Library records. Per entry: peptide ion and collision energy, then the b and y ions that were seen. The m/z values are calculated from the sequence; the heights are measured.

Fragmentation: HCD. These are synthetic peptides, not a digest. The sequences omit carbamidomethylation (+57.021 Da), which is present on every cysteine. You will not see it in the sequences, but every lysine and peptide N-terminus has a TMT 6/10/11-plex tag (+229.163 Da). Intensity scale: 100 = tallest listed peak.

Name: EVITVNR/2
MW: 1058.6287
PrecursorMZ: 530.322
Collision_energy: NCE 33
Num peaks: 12
175.119 100 y1
289.162 7 y2
359.213 54 b1
388.230 5 y3
458.281 36 b2
489.278 13 y4
571.365 47 b3
602.362 26 y5
672.413 53 b4
701.430 33 y6
771.481 29 b5
885.524 29 b6

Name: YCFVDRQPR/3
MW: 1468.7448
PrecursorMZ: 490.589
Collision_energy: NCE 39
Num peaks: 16
175.119 52 y1
272.172 38 y2
278.669 100 y4++
336.183 6 y5++
393.234 34 b1
400.230 27 y3
459.251 4 y7++
535.768 21 b6++
553.264 100 b2
556.331 16 y4
599.797 14 b7++
648.324 10 b8++
671.358 5 y5
700.333 53 b3
799.401 7 b4
914.428 22 b5

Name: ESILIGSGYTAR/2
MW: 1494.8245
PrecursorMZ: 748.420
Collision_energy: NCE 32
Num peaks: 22
175.119 73 y1
246.156 13 y2
347.204 6 y3
359.213 85 b1
446.245 72 b2
510.267 4 y4
559.329 80 b3
567.289 9 y5
654.321 8 y6
672.413 100 b4
711.342 61 y7
785.497 51 b5
824.426 35 y8
842.518 15 b6
929.551 9 b7
937.510 36 y9
986.572 19 b8
1050.594 15 y10
1137.626 43 y11
1149.635 11 b9
1250.683 7 b10
1321.720 10 b11

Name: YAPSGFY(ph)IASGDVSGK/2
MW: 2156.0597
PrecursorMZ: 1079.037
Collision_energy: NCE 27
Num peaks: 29
376.276 23 y1
393.234 34 b1
433.297 9 y2
464.271 100 b2
520.329 16 y3
619.398 34 y4
648.355 12 b4
705.377 5 b5
734.425 3 y5
791.446 7 y6
847.405 9 y14++
852.445 4 b6
878.478 12 y7
882.924 14 y15++
949.515 13 y8
1062.599 7 y9
1095.475 4 b7
1208.559 6 b8
1279.596 5 b9
1305.629 4 y10
1366.628 2 b10
1452.697 3 y11
1509.719 6 y12
1538.677 18 b12
1596.751 4 y13
1637.745 3 b13
1693.804 35 y14
1764.841 8 y15
1781.798 5 b15

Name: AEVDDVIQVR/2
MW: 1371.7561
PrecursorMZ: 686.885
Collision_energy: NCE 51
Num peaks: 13
175.119 51 y1
274.187 8 y2
301.207 31 b1
402.246 22 y3
430.250 42 b2
515.330 3 y4
529.318 13 b3
614.398 13 y5
644.345 29 b4
729.425 6 y6
759.372 100 b5
858.441 5 b6
943.521 1 y8

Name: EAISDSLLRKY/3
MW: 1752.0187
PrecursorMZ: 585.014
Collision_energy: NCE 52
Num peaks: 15
182.081 1 y1
348.224 1 y3++
359.213 79 b1
430.250 100 b2
504.824 9 y6++
539.339 30 y2
543.334 42 b3
630.366 18 b4
695.440 1 y3
745.393 65 b5
832.425 23 b6
945.509 4 b7
1008.640 4 y6
1058.593 3 b8
1210.699 1 y8